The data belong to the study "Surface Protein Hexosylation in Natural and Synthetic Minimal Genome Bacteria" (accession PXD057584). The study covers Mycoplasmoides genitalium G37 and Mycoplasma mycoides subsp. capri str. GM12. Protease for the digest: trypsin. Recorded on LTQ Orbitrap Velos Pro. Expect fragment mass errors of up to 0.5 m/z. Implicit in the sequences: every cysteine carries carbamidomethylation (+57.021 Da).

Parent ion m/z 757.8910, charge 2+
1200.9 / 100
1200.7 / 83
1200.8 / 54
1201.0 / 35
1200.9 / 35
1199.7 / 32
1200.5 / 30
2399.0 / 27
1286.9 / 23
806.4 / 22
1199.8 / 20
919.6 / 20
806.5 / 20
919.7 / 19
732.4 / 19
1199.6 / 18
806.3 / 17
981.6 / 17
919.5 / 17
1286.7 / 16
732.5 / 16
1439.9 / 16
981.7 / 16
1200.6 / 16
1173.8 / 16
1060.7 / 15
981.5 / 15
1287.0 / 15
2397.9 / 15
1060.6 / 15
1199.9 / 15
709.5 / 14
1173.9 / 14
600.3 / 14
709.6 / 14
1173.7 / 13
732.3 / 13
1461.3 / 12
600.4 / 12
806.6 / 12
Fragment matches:
m/z 732.4: y6
m/z 1060.7: y9 +DNV
m/z 1173.8: y10 +L
m/z 1286.9: y11 +I
Assignment: DIILDNVSYTYAK
Probability correct: 0.90
Mods: none | Elemental formula: C69H107N15O23 | Calculated monoisotopic mass: 1513.7664 Da | Mass error: +0.7 ppm | Explained intensity: 8% | Bond coverage: 4 of 12 | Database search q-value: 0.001 | Source protein: Energy-coupling factor transporter ATP-binding protein EcfA2 (ecfA2, Q6MSQ2) | Observed mass: 1513.767 Da | Order not shown by the fragments: D1-I2, D5-V7, S8-K13